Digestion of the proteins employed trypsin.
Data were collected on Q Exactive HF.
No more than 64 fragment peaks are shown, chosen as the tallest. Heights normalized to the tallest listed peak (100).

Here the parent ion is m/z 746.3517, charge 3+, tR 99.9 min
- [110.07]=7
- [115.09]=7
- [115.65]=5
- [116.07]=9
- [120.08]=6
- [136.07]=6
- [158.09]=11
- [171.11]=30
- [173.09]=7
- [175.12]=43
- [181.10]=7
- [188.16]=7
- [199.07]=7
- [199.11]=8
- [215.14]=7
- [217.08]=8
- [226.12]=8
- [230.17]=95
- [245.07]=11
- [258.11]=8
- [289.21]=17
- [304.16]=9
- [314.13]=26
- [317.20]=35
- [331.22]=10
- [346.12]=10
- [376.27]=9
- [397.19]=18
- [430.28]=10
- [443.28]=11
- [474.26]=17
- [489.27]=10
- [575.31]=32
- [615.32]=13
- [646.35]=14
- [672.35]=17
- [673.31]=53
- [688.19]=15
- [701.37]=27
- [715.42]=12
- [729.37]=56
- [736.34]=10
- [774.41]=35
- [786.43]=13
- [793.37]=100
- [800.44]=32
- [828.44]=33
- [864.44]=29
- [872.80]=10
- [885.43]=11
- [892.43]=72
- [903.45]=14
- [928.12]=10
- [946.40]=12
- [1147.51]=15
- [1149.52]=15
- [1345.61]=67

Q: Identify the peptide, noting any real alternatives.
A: [TMT6plex]-SM[Oxidation]ASGGGVPTDEEQATGLER, 99%

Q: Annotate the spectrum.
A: 175.12 = y(1); 304.16 = y(2); 474.26 = y(4); 575.31 = y(5); 646.35 = y(6); 774.41 = y(7); 903.45 = y(8); 1147.51 = y(10); 1345.61 = y(12); 673.31 = y(12)^2; 317.20 = b(1); 736.34 = b(6); 793.37 = b(7); 892.43 = b(8); 158.09 = y(1)-NH3; 885.43 = y(8)-H2O; 672.35 = b(6)-CH4SO; 729.37 = b(7)-CH4SO; 828.44 = b(8)-CH4SO; 289.21 = a(1); 864.44 = a(8); 171.11 = internal GL; 173.09 = internal AT; 181.10 = internal PT-H2O; 199.07 = internal TD-H2O; 199.11 = internal PT; 217.08 = internal TD; 245.07 = internal DE; 258.11 = internal EQ; 314.13 = internal PTD; 346.12 = internal TDE; 230.17 = whole tag

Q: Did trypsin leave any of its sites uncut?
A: No, none.